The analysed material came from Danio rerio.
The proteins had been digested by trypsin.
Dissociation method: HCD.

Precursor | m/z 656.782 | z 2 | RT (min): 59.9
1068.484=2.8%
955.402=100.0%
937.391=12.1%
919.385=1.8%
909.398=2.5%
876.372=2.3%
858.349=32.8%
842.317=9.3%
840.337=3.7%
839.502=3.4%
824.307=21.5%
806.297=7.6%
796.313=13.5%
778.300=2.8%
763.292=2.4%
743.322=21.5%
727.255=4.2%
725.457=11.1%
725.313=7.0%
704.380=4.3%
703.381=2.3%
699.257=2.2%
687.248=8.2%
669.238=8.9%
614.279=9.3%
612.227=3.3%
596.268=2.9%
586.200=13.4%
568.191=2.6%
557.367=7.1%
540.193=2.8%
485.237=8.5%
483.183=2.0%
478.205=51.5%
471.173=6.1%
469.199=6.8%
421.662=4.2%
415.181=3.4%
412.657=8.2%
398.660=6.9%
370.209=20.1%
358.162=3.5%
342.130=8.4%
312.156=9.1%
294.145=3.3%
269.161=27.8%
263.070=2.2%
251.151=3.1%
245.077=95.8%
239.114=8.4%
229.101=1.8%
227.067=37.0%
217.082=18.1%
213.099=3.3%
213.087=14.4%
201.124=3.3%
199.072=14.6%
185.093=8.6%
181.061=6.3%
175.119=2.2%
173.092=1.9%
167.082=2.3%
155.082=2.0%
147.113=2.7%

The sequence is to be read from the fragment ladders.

The uncharged mass of the precursor at m/z 656.782 (2+) is 1311.549 Da.

y-ion series, C-terminus onward, starting at 19.018 (water plus a proton):
y2 269.161: +250.143 = maybe H + L/I; order not shown
y3 370.209: +101.048 = T
y4 485.237: +115.028 = D
y5 614.279: +129.042 = E
y6 743.322: +129.043 = E
y7 858.349: +115.027 = D
y8 955.402: +97.053 = P
y9 1068.484: +113.082 = L/I
From the end of the y ladder to the whole peptide (MH+): 244.07 = maybe D + E, or M(+15.99) + P; order not shown

b series, read from the N-terminus, starting from a proton (1.007):
b2 245.077: +244.070 = maybe D + E, or M(+15.99) + P; order not shown
b3 358.162: +113.085 = L/I

The steps fix {244.070}LPDEEDT{250.143}, where a mass stands for residues that they leave open. Any L could be I.

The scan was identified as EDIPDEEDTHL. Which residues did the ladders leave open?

ED accounts for the 244.070 gap (calc. 244.070).
HL accounts for the 250.143 gap (calc. 250.143).
Its calculated mass is 1311.547 Da, and the precursor gives 1311.549.

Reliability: 99%
Peak annotations: y2 at 269.161, y3 at 370.209, y4 at 485.237, y5 at 614.279, y6 at 743.322, y7 at 858.349, y8 at 955.402, y8^2+ at 478.205, y9 at 1068.484, b2 at 245.077, b3 at 358.162, y2-18 at 251.151, y5-18 at 596.268, y6-18 at 725.313, y7-18 at 840.337, y8-18 at 937.391, y8-18^2+ at 469.199, b2-18 at 227.067, a2 at 217.082, int PD-28 at 185.093, int PD at 213.087, int TH at 239.114, int PDE at 342.130, int PDEE at 471.173, int EDTH at 483.183, int PDEED at 586.200, int PDEEDT at 687.248